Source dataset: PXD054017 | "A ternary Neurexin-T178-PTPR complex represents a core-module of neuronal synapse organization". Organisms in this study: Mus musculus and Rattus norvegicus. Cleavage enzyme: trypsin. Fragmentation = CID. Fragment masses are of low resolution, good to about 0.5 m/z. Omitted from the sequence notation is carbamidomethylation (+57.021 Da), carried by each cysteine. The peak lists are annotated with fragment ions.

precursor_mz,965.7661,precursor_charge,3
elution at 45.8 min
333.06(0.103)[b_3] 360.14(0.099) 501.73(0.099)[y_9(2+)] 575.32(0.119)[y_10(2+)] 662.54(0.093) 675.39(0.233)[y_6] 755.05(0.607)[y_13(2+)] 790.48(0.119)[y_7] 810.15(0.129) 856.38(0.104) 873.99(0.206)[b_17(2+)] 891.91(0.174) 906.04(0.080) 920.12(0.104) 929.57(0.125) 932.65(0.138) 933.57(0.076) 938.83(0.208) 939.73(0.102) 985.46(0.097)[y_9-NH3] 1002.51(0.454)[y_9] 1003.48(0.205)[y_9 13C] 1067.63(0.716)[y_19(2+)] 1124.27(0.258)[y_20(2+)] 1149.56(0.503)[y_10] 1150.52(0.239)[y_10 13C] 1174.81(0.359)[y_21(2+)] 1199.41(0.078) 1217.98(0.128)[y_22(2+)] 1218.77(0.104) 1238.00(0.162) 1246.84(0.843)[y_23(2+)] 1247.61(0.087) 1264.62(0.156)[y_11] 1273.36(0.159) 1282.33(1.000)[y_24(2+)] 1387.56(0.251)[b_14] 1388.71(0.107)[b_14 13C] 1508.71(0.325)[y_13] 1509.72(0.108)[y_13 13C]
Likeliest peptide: M[Oxidation]GQAGSTISN[Deamidated]SHAQPFDFPDDSQNAKK
P(correct): 0.60
Other candidates: M[Oxidation]GQAGSTISNSHAQ[Deamidated]PFDFPDDSQNAKK, 0.35
From protein: Gap junction alpha-1 protein (Gja1, P23242)
Protein's organism: Mus musculus
Measured neutral mass: 2894.276 Da